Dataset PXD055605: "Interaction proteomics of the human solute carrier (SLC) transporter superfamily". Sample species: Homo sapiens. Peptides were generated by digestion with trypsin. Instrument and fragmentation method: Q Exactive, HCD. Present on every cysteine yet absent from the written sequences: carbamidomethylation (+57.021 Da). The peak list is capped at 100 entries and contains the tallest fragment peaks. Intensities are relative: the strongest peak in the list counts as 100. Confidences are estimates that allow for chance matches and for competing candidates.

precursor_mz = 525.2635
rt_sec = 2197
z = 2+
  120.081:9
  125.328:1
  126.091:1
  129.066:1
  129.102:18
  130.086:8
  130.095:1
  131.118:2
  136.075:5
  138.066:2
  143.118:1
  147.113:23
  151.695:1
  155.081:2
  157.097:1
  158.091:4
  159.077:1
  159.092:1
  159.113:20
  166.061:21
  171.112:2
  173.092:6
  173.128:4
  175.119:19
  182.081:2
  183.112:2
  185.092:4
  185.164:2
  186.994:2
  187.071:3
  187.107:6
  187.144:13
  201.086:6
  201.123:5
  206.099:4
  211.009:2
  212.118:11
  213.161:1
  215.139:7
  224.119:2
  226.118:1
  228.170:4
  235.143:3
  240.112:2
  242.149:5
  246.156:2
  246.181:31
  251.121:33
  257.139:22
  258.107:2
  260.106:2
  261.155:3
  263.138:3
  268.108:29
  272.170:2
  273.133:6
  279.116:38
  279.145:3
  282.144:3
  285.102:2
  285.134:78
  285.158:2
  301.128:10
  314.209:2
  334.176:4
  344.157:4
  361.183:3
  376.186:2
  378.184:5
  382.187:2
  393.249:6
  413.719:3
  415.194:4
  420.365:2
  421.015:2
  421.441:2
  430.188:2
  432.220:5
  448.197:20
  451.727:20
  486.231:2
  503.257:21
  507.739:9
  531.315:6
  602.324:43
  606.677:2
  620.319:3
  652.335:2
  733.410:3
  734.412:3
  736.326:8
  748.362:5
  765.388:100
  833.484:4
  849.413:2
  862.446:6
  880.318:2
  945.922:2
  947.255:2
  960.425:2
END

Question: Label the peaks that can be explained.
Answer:
m/z 765.388: y7
m/z 285.134: b2
m/z 602.324: y6
m/z 257.139: a2
m/z 503.257: y5
m/z 448.197: b3
m/z 451.727: y8^2+
m/z 175.119: y1
m/z 301.128: HY internal
m/z 120.081: imm(F)
m/z 273.133: HY-CO internal
m/z 432.220: y4
m/z 136.075: imm(Y)
m/z 748.362: y7-NH3
m/z 242.149: VAA internal
m/z 415.194: y4-NH3
m/z 344.157: y3-NH3
m/z 158.091: y1-NH3
m/z 334.176: YVA internal
m/z 263.138: YV internal
m/z 361.183: y3
m/z 235.143: YV-CO internal
m/z 187.071: GE internal
m/z 486.231: y5-NH3
m/z 258.107: AGE internal
m/z 430.188: b3-H2O
m/z 171.112: VA internal
m/z 159.077: GE-CO internal
m/z 129.066: AG internal
m/z 143.118: VA-CO internal

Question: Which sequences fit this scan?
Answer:
1. FHYVAAGER (prob. 99%)

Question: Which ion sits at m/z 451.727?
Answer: m/z 451.727 represents y8^2+, namely the last 8 residues (HYVAAGER), charge 2+.